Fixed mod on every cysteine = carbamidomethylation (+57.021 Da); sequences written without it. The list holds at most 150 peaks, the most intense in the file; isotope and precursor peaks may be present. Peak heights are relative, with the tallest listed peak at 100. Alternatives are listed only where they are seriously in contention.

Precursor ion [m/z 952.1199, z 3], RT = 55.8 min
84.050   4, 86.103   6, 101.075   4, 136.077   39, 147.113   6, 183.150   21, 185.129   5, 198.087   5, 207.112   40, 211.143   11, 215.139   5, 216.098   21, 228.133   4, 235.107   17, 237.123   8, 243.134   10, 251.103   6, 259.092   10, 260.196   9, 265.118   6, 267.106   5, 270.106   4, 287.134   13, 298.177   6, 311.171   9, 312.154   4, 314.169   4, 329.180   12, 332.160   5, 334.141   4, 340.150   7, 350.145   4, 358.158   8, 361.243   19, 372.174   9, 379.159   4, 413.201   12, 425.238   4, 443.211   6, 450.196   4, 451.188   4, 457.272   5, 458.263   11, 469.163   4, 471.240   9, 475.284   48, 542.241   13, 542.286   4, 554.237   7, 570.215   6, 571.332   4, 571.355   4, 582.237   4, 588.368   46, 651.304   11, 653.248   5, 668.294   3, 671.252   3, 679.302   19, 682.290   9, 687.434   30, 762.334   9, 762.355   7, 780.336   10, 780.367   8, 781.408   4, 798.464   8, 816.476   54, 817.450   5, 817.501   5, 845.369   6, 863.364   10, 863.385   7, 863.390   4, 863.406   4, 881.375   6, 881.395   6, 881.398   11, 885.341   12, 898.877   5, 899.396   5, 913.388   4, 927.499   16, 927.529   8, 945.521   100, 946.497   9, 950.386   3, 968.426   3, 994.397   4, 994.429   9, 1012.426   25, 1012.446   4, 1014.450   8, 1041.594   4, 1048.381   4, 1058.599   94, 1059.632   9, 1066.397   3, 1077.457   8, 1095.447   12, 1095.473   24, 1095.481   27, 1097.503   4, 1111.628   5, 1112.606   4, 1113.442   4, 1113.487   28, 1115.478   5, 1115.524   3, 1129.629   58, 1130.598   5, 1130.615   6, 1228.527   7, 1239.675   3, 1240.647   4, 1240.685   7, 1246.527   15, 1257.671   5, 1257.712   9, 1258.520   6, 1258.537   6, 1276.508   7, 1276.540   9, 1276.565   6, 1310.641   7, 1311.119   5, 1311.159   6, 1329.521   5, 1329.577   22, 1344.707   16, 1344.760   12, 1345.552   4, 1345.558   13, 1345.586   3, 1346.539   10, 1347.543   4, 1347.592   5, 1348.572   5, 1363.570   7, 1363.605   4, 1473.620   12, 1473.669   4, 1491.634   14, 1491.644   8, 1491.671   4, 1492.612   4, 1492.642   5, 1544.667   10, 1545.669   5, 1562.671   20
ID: YAPLSDEHTTMTYSQALEEVLNTLK (99%)
PTMs: none
Elemental formula: C125H196N30O44S
Precursor error: -12.7 ppm
Intensity explained: 62%
Backbone bonds with an ion: 19 of 24
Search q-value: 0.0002
Precursor neutral mass: 2853.338 Da
Residues the ladder does not order: Y1-A2, L4-H8
Fragment assignments:
- 136.077: imm(Y)
- 147.113: y1+
- 183.150: PL-CO internal
- 185.129: AL internal
- 198.087: SQ-H2O internal
- 207.112: a2+
- 211.143: PL internal
- 215.139: TL internal
- 216.098: SQ internal
- 228.133: LN internal
- 235.107: b2+
- 237.123: TY-CO internal
- 243.134: LE internal
- 251.103: YS internal
- 259.092: EE internal
- 260.196: y2+
- 265.118: TY internal
- 267.106: EH internal
- 287.134: SQA internal
- 298.177: PLS internal
- 311.171: LNT-H2O internal
- 314.169: ALE internal
- 329.180: LNT internal
- 332.160: b3+
- 334.141: TTM internal
- 340.150: EEV-H2O internal
- 358.158: EEV internal
- 361.243: y3+
- 372.174: LEE internal
- 379.159: YSQ internal
- 413.201: PLSD internal
- 443.211: ALEE internal
- 450.196: YSQA internal
- 457.272: y4-H2O+
- 458.263: y4-NH3+
- 469.163: SDEH internal
- 471.240: LEEV internal
- 475.284: y4+
- 542.241: PLSDE internal
- 571.332: y5-NH3+
- 588.368: y5+
- 679.302: PLSDEH internal
- 687.434: y6+
- 798.464: y7-H2O+
- 816.476: y7+
- 863.385: b15++
- 898.877: b16++
- 913.388: b8+
- 927.529: y8-H2O+
- 945.521: y8+
- 1014.450: b9+
- 1041.594: y9-NH3+
- 1058.599: y9+
- 1097.503: b10-H2O+
- 1111.628: y10-H2O+
- 1112.606: y10-NH3+
- 1115.478: b10+
- 1129.629: y10+
- 1228.527: b11-H2O+
- 1239.675: y11-H2O+
- 1240.685: y11-NH3+
- 1246.527: b11+
- 1257.712: y11+
- 1310.641: y23++
- 1329.577: b12-H2O+
- 1344.760: y12+
- 1347.592: b12+
- 1492.612: b13-H2O+

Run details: Experimental condition: organism: Helicobacter pylori. Proteolysis was carried out with trypsin.